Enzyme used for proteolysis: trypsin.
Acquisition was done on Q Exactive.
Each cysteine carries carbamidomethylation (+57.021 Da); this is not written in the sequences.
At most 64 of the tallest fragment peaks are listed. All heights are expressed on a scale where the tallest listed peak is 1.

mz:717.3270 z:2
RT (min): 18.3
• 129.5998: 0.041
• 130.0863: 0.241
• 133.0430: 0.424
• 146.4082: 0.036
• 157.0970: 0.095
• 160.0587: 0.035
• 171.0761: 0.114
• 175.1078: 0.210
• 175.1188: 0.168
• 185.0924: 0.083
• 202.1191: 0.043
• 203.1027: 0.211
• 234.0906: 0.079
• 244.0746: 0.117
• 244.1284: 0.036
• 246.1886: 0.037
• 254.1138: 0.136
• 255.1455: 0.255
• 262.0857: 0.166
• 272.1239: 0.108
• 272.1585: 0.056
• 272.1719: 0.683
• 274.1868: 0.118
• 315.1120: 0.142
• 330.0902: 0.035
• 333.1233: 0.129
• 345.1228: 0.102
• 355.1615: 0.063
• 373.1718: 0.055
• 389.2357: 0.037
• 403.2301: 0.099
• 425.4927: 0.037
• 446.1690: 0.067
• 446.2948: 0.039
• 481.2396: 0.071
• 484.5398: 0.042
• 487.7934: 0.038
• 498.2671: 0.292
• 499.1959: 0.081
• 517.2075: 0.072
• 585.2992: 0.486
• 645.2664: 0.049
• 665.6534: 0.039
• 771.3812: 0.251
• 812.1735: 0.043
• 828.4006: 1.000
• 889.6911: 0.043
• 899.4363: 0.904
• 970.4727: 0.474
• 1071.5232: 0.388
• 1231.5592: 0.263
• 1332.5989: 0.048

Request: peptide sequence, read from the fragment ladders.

Precursor m/z 717.3270 at 2+ works out to 1432.639 Da neutral mass.

Reading from the C-terminal end, the y series starts at water plus a proton (19.018):
y1 175.1188: +156.1010 = R
y2 272.1719: +97.0531 = P
y4 498.2671: +226.0952 = tentatively E + P, order unknown
y5 585.2992: +87.0321 = S
y6 771.3812: +186.0820 = W
y7 828.4006: +57.0194 = G
y8 899.4363: +71.0357 = A
y9 970.4727: +71.0364 = A
y10 1071.5232: +101.0505 = T
y11 1231.5592: +160.0360 = C(+57.02)
y12 1332.5989: +101.0397 = T
Beyond the last y ion, up to the whole peptide (MH+): 101.05 = T

These singly charged ions give only part of the sequence: TTCTAAGWS[226.0952 Da]PR.

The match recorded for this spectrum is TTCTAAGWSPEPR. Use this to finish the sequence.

226.0952 = PE (calculated 226.095)
Total: 1432.641 Da calculated, 1432.639 Da from the precursor.

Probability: 99%
Peak annotations: 828.40 y7, 899.44 y8, 272.17 y2, 585.30 y5, 970.47 y9, 133.04 imm C(cam), 1071.52 y10, 498.27 y4, 1231.56 y11, 255.15 y2-NH3, 771.38 y6, 203.10 b2, 175.11 a2, 175.12 y1, 262.09 int. TC, 315.11 int. CTA-H2O, 333.12 int. CTA, 244.07 int. TC-H2O, 345.12 b3-H2O, 185.09 b2-H2O, 234.09 int. TC-CO, 517.21 b5-H2O, 481.24 y4-NH3, 446.17 b4-H2O, 645.27 b7-H2O, 1332.60 y12, 244.13 int. TAA